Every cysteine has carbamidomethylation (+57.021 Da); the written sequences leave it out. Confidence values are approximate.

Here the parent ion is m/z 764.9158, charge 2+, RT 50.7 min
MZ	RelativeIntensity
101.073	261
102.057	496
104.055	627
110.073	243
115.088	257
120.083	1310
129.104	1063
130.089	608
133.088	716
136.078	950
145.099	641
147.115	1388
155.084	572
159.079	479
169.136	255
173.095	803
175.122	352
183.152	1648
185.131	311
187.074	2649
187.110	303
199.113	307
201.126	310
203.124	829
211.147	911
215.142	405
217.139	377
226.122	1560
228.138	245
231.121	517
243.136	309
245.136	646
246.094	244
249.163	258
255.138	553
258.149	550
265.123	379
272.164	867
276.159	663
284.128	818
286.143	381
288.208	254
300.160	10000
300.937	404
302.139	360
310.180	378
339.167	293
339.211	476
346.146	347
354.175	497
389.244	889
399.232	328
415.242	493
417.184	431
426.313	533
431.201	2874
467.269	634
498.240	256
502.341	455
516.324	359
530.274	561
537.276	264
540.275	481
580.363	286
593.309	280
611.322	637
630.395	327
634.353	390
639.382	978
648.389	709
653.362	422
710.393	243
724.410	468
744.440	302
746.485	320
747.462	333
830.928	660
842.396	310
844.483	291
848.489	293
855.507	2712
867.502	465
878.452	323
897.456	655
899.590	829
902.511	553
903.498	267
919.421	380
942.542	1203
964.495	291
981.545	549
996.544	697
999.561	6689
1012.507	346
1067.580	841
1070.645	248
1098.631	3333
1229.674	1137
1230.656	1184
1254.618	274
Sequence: DALMVGSPQQIIEK
Probability correct: 99%
Other candidates: n/a
Molecular formula: C66H113N17O22S
Mass error: +13.3 ppm
Intensity explained: 58%
Bonds covered: 10 of 13
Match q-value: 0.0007
Peak annotations: 300.160: b3, 999.561: y9, 1098.631: y10, 431.201: b4, 855.507: y7, 187.074: b2, 226.122: internal-PQ, 147.115: y1, 942.542: y8, 1229.674: y11, 129.104: y1-H2O, 389.244: y3, 272.164: a3, 203.124: internal-MV-CO, 276.159: y2, 245.136: internal-LM, 467.269: internal-PQQI, 104.055: immonium M, 130.089: y1-NH3, 530.274: b5, 258.149: y2-H2O, 981.545: y9-H2O, 231.121: internal-MV, 102.057: immonium E, 415.242: internal-ALMV, 159.079: a2, 215.142: internal-IE-CO, 217.139: internal-LM-CO, 630.395: y5, 185.131: internal-AL, 243.136: internal-IE, 101.073: immonium Q

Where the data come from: Experimental condition: material: bacterial cells; medium: meat simulation medium; time: exponential growth phase. The proteins underwent trypsin digestion. Instrument: Q Exactive HF-X, HCD.